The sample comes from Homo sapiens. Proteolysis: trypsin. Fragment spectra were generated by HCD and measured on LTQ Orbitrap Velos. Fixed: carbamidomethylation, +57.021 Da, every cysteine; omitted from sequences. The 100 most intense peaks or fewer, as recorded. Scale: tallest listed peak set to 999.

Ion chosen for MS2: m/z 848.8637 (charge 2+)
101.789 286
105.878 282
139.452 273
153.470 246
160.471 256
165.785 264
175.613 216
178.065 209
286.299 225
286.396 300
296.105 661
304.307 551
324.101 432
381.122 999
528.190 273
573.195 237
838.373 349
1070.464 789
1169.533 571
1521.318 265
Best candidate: CYGFVTMSTSDEATK
Reliability: fairly high
Explained intensity: 53% | Cleavages seen: 5 of 14 | Protein match: Scaffold attachment factor B2 (SAFB2, Q14151) | Position in protein: 449-463 | Observed mass: 1695.713 Da | Stretches of unproven order: C1-Y2, T6-M7, S8-K15
Annotation: 296.11 -> a2; 324.10 -> b2; 381.12 -> b3; 528.19 -> b4; 838.37 -> y8; 1070.46 -> y10; 1169.53 -> y11